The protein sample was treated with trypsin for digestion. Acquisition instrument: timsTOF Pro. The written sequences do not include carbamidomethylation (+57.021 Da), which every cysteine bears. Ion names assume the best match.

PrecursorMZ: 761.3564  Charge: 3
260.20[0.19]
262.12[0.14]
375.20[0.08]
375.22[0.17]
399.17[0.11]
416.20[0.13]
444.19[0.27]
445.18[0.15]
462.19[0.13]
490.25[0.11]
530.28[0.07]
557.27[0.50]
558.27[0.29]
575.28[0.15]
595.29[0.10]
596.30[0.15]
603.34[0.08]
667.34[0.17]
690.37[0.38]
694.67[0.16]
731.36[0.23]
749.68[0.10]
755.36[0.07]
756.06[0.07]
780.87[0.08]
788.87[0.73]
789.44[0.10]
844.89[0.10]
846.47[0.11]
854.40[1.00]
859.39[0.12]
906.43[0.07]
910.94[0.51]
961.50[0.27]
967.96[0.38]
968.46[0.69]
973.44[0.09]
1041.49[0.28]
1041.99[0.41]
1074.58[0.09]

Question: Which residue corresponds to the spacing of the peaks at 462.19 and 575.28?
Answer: The peaks are 113.09 apart, matching leucine or isoleucine (L/I) with residue mass 113.08.

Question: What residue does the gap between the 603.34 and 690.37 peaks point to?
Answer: The peaks are 87.03 apart, matching serine (S) with residue mass 87.03.

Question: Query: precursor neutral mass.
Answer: Subtract 1.00728 from the m/z and multiply the result by 3: 2281.047 Da.

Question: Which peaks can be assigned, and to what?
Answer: y2 = 260.20, y3 = 375.22, y4 = 490.25, y5 = 603.34, y6 = 690.37, y7 = 789.44, y12++ = 667.34, y13++ = 731.36, y14++ = 788.87, y15++ = 854.40, y16++ = 910.94, y17++ = 967.96, y18++ = 1041.49, y18+++ = 694.67, b4 = 462.19, b5 = 575.28, b4-H2O = 444.19, b5-H2O = 557.27, precursor-H2O+++ = 755.36, FN internal = 262.12, FNL internal = 375.20, y17++ 13C = 968.46, y18++ 13C = 1041.99

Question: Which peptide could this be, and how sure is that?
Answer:
1. EAFNLMDQDRDGTVSLDDLK: firm